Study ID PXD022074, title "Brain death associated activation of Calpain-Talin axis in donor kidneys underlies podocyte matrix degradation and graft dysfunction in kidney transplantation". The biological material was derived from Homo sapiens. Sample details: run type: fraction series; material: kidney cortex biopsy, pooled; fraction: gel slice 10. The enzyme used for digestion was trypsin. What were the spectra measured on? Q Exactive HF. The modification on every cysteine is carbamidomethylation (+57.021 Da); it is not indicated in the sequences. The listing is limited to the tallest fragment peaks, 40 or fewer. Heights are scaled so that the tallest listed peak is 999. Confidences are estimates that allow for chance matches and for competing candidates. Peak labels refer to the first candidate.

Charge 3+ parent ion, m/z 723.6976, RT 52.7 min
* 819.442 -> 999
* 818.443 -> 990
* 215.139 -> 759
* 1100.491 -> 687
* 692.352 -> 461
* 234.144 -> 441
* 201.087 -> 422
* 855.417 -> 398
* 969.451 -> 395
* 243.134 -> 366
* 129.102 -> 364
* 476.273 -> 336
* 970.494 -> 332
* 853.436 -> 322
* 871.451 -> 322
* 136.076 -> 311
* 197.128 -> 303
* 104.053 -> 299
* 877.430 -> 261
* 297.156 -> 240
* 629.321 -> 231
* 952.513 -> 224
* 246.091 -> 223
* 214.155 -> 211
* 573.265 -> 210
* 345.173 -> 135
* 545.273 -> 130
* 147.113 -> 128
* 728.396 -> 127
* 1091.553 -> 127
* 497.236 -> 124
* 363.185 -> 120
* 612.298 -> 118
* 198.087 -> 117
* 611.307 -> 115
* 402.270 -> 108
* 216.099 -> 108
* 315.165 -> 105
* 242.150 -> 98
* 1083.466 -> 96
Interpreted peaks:
* 147.113 = y1
* 234.144 = y2
* 363.185 = y3
* 476.273 = y4
* 692.352 = y6
* 855.417 = y7
* 969.451 = y8
* 1100.491 = y9
* 243.134 = b2
* 871.451 = b8
* 129.102 = y1-H2O
* 345.173 = y3-H2O
* 1083.466 = y9-NH3
* 853.436 = b8-H2O
* 952.513 = b9-H2O
* 215.139 = a2
* 198.087 = int(TN-H2O)
* 216.099 = int(TN)
* 246.091 = int(MN)
* 315.165 = int(DKA)
* 104.053 = immonium M
* 136.076 = immonium Y
Best match: ELVDKATNVVMNYSEIESK
Confidence: high
Theoretical neutral mass: 2168.0671 Da
Matched intensity: 57%
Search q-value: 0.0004
Protein: Clathrin interactor 1 (CLINT1, Q14677)
Position in protein: 9-27
Precursor neutral mass: 2168.071 Da
Stretches of unproven order: E1-L2, V3-N8, S14-E15